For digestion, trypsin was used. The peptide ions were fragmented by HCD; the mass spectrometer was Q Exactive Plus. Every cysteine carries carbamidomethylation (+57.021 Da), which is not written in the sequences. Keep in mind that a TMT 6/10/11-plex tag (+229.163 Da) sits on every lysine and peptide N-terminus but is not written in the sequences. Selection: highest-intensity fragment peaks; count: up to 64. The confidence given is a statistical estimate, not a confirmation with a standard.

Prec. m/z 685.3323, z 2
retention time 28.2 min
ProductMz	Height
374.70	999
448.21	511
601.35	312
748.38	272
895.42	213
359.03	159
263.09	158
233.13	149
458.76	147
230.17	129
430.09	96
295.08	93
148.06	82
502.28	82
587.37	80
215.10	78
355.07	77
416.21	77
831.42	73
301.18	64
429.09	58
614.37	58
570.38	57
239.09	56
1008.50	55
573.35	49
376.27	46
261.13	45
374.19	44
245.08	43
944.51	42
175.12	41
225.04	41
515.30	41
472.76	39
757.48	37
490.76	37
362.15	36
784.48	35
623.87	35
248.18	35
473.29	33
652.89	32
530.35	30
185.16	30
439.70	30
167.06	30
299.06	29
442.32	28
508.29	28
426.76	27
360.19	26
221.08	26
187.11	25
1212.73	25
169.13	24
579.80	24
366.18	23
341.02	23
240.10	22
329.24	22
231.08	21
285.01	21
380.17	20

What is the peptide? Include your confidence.
ASNVM[+15.9949]M[+15.9949]IVDE
ID confidence: confident

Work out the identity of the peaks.
y1 (148.06) | cleaved tag (230.17) | y2-H2O (245.08) | y2 (263.09) | int. M[+15.9949]IV (360.19) | y3 (362.15) | b3 (502.28) | a4 (573.35) | b4 (601.35) | b5 (748.38) | b6-CH4SO (831.42) | b6 (895.42) | b7-CH4SO (944.51) | b7 (1008.50)
Apparently also in the isolation window: GEVVAVGPGK, 2+, precursor 685.93. Ions: y1 (376.27) | b3 (515.30) | y3 (530.35) | y4 (587.37) | b4 (614.37) | y6 (757.48) | b6 (784.48)